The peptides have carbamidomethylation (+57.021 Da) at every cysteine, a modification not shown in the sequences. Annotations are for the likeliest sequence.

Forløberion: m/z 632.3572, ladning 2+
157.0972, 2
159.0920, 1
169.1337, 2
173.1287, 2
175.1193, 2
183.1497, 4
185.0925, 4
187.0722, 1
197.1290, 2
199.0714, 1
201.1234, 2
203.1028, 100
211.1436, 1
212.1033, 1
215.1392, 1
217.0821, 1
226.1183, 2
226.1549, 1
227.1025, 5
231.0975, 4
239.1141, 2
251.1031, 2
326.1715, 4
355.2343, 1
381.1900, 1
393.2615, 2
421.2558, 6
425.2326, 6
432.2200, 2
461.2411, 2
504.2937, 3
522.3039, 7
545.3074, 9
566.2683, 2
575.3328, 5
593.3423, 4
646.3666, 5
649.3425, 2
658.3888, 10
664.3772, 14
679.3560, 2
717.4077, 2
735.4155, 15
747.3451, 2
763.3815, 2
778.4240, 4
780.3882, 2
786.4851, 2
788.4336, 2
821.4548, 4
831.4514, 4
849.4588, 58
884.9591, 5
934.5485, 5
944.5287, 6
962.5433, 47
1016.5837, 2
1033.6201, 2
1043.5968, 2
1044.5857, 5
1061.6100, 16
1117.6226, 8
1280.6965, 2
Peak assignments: 203.1028 [y2] | 849.4588 [b9] | 962.5433 [b10] | 1061.6100 [b11] | 735.4155 [b8] | 664.3772 [b7] | 522.3039 [b5] | 944.5287 [b10-H2O] | 421.2558 [b4] | 425.2326 [b9++] | 575.3328 [b6-H2O] | 1044.5857 [b11-NH3] | 934.5485 [a10] | 646.3666 [b7-H2O] | 593.3423 [b6] | 185.0925 [y2-H2O] | 831.4514 [b9-H2O] | 504.2937 [b5-H2O] | 1033.6201 [a11] | 169.1337 [int(VP-CO)] | 239.1141 [int(HT)] | 717.4077 [b8-H2O] | 1043.5968 [b11-H2O] | 197.1290 [int(VP)] | 393.2615 [a4] | 381.1900 [int(HTAA)]
Plausible peptides:
* IAVHTAAANLVPS | almost certain
Formula: C56H94N16O17
Monoisotopic mass: 1262.6983 Da
Share of listed intensity explained: 76%
Bond coverage: 8 of 12
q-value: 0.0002
From protein: Protein phosphatase methylesterase 1 (Ppme1, Q8BVQ5)
Position in protein: 161-173
Protein's organism: Mus musculus
Observed mass: 1262.700 Da

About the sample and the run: A protease was not used on the sample before the peptides were measured. Spectrometer: Q Exactive.